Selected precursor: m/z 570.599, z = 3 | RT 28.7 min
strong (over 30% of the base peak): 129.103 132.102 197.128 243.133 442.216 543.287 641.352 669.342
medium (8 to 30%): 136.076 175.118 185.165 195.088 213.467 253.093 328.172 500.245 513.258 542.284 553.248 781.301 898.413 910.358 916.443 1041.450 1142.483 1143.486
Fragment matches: {"132.102": "y1 +L", "1041.450": "y9", "328.172": "b3 +RGN", "442.216": "b4 +N", "513.258": "b5 +A", "669.342": "b7 +GV", "898.413": "b9 +ND", "1142.483": "b11 +ED", "243.133": "y2-H2O", "553.248": "b6-NH3", "641.352": "a7", "195.088": "internal HG", "253.093": "internal DH", "1143.486": "b11+i"}
Proposed sequence: RGNNAGVNDEDHGIEL - 90%
Elemental formula: C68H108N24O28; Calculated mass: 1708.7765 Da; Intensity explained: 64%; Bonds covered: 7 of 15; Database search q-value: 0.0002; Precursor neutral mass: 1708.775 Da; Stretches of unproven order: R1-N3, G6-V7, N8-D9, E10-D11, H12-E15

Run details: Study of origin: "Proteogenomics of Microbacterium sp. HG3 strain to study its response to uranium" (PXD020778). Taxonomy: Microbacterium sp. Sample conditions: strain: HG3. Protease used: trypsin. Data acquired on Q Exactive HF.